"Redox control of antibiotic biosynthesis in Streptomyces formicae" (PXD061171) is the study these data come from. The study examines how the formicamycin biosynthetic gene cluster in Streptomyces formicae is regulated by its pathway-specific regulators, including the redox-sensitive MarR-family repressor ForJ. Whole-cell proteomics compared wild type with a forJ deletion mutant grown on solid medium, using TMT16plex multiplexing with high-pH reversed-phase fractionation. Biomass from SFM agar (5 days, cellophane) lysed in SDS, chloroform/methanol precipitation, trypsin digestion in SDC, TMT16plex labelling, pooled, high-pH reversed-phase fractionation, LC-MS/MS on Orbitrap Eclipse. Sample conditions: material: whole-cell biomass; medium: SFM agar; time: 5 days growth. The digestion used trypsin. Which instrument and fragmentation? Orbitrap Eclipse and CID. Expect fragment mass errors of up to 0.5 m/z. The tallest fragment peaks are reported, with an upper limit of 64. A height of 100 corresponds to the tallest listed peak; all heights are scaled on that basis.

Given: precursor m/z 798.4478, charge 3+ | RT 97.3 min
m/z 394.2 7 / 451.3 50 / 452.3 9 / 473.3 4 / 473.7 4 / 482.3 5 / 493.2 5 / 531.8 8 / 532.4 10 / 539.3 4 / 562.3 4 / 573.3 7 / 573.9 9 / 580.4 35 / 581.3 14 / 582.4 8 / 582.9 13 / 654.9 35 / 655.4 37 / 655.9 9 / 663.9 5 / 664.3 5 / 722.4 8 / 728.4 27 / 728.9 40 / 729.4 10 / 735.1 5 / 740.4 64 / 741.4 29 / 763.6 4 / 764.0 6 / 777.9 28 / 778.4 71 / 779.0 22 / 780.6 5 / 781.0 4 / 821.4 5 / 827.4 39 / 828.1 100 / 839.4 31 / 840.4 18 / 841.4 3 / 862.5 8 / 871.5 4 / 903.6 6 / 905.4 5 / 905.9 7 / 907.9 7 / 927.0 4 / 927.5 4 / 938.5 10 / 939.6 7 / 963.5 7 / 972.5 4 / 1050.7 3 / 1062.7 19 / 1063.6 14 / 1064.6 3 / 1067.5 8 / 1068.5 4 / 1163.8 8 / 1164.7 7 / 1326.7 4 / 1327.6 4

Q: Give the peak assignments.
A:
451.3	y1
452.3	y1 M+1
531.8	b7^2
539.3	b2
562.3	y2-H2O
573.3	b8-H2O^2
580.4	y2
581.3	y2 M+1
654.9	b9-H2O^2
663.9	b9^2
722.4	y3-H2O
728.9	b10^2
740.4	y3
741.4	y3 M+1
778.4	b11^2
821.4	y4-H2O
827.4	b12^2
839.4	y4
840.4	y4 M+1
938.5	y5
939.6	y5 M+1
963.5	b6
1062.7	b7
1063.6	b7 M+1
1067.5	y6
1068.5	y6 M+1
1163.8	b8
1326.7	b9
1327.6	b9 M+1

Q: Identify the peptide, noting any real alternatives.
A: [TMTpro]-AYPITLVTYEVVC[Carbamidomethyl]EK[TMTpro]
Confidence in the match: 99%
Alternative assignments: -

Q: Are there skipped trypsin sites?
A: No missed sites.

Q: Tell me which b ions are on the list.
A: b2, b6, b7, b8, b9, b10, b11 and b12.

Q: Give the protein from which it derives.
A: Phosphate-binding protein (KY5_3809, A0A291QBG6), residues 310 to 324.